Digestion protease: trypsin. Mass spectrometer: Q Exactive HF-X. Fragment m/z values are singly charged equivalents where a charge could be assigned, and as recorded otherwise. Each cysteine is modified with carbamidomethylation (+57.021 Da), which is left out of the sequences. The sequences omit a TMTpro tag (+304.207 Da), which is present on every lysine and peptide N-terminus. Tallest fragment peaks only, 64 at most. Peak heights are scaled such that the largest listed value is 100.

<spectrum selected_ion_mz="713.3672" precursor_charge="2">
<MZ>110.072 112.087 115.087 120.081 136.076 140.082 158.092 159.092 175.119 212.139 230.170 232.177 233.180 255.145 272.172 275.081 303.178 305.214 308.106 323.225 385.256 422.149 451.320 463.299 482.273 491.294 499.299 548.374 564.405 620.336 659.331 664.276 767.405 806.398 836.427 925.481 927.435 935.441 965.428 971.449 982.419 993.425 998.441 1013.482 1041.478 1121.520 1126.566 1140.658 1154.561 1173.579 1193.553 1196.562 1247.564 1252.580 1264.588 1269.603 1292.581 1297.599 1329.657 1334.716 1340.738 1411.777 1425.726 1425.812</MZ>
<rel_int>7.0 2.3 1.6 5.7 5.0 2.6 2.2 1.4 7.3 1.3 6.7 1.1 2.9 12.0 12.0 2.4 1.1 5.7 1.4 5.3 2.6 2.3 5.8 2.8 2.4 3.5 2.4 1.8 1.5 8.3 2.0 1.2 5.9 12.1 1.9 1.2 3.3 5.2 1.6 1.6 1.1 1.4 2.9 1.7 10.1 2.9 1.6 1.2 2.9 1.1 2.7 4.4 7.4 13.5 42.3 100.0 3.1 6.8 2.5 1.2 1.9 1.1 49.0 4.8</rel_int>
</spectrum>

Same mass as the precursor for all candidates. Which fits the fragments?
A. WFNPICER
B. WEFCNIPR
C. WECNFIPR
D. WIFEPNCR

B fits best.

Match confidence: 99%
Ion assignments: 1425.726 parent, 806.398 y6, 255.145 y2-NH3, 272.172 y2, 1041.478 b5, 620.336 b2, 175.119 y1, 767.405 b3, 305.214 tag ion, 120.081 F immonium, 935.441 y7, 491.294 b1, 927.435 b4, 1154.561 b6, 463.299 a1, 385.256 y3, 482.273 y4-NH3, 499.299 y4, 112.087 R-NH3 immonium, 422.149 internal-FCN, 158.092 y1-NH3, 659.331 y5, 1013.482 a5, 1126.566 a6, 159.092 W immonium